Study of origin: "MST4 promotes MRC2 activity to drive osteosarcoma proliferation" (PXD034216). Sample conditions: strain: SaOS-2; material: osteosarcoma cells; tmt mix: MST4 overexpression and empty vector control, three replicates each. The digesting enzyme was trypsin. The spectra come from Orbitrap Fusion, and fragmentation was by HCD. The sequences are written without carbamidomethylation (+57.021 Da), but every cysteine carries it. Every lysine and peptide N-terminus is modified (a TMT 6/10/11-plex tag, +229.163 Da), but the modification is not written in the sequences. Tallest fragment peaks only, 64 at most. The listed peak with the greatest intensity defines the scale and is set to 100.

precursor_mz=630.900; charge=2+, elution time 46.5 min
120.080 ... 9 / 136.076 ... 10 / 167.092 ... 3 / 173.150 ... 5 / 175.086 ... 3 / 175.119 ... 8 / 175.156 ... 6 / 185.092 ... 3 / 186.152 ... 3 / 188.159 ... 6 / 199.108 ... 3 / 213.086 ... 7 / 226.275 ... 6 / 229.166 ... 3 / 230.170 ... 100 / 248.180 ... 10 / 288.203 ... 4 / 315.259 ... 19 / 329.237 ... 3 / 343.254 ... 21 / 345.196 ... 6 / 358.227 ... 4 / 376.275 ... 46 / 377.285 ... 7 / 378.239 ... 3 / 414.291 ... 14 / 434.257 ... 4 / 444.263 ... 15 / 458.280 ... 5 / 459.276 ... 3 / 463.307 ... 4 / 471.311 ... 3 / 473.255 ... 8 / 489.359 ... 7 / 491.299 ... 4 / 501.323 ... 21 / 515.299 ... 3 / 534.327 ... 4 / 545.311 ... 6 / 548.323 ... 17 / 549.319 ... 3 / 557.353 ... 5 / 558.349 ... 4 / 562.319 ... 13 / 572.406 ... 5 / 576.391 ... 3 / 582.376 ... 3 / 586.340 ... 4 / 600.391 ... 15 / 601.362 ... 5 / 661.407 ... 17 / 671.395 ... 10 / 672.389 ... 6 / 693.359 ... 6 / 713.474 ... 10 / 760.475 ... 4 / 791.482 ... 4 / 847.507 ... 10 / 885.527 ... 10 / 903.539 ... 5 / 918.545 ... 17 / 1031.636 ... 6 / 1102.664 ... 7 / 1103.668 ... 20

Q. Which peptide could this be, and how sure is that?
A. {"IASVLGDK": "secure"}

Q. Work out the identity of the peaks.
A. 230.170 is tag ion, 315.259 is a(1), 343.254 is b(1), 376.275 is y(1), 414.291 is b(2), 491.299 is y(2), 501.323 is b(3), 548.323 is y(3), 582.376 is b(4)-18, 600.391 is b(4), 661.407 is y(4), 713.474 is b(5), 760.475 is y(5), 847.507 is y(6), 885.527 is b(7), 918.545 is y(7)

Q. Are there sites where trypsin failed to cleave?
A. Zero.

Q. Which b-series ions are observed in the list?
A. b1, b2, b3, b4, b5 and b7.

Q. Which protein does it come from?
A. Disco-interacting protein 2 homolog B (DIP2B, Q9P265), residues 1033 to 1040.

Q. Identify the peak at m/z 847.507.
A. The signal at m/z 847.507 is annotated y(6): the last 6 residues (SVLGDK), charge 1+.